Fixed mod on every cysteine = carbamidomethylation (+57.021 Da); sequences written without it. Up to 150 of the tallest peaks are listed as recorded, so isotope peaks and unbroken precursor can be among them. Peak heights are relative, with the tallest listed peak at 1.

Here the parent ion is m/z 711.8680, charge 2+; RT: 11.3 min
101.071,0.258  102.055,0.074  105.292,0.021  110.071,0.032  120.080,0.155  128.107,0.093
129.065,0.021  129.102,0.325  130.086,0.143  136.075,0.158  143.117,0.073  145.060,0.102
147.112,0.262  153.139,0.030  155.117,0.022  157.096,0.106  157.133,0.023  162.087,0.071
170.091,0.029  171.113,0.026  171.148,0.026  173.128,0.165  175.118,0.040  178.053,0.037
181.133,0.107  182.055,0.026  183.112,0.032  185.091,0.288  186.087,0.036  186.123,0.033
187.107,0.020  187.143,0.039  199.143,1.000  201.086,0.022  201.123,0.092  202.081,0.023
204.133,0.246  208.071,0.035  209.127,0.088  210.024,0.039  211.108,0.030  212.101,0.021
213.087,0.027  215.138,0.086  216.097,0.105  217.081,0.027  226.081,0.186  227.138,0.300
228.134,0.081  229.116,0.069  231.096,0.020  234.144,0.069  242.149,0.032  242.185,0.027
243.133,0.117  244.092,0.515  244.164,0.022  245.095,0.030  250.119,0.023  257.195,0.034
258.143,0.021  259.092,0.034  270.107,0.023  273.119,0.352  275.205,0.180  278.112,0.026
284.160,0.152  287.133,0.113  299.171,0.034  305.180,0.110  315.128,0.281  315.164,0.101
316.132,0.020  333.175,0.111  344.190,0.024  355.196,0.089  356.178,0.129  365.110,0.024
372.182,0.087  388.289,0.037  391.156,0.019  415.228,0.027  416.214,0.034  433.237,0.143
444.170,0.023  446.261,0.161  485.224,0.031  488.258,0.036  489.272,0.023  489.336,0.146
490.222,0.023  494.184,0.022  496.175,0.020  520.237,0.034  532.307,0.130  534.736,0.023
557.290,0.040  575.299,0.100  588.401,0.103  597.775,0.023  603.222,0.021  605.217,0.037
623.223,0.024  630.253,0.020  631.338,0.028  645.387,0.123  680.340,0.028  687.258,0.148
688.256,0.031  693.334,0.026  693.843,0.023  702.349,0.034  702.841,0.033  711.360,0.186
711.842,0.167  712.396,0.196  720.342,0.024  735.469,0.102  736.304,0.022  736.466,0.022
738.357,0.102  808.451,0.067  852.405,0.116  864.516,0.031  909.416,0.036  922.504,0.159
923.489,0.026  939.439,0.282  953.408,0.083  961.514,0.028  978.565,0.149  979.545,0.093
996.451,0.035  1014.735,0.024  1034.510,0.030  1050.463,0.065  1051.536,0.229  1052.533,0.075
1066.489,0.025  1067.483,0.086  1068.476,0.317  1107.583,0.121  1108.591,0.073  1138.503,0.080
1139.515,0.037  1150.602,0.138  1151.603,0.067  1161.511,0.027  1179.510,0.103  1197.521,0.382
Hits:
- SGQVENYLVQASK (confidence 99%)
Mods: none | Formula: C61H99N17O22 | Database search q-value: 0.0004 | Precursor neutral mass: 1421.721 Da | Order taken from the database: S1-G2
Interpreted peaks:
147.112 y1
234.144 y2
305.180 y3
433.237 y4
532.307 y5
645.387 y6
808.451 y7
922.504 y8
1051.536 y9
1150.602 y10
145.060 b2
273.119 b3
372.182 b4
129.102 y1-H2O
130.086 y1-NH3
415.228 y4-H2O
416.214 y4-NH3
1034.510 y9-NH3
344.190 a4
101.071 imm. Q
102.055 imm. E
136.075 imm. Y
1052.533 y9 isotope
1151.603 y10 isotope

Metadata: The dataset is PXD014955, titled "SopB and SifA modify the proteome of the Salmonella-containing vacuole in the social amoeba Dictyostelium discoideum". The study's record names Dictyostelium discoideum and Salmonella enterica subsp. enterica serovar Typhimurium str. 14028S. The study asks how the Salmonella Typhimurium effectors SopB and SifA remodel the Salmonella-containing vacuole in the amoeba Dictyostelium discoideum. Fractions enriched in the vacuoles were isolated from amoebae infected with wild-type, sopB or sifA bacteria and analysed by gel-fractionated shotgun proteomics. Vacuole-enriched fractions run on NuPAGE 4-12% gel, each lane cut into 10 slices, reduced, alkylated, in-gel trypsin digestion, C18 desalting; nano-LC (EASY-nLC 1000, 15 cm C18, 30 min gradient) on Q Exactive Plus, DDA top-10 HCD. The sample: fraction: gel slice 3. Proteins were proteolysed with trypsin. Fragmentation: HCD.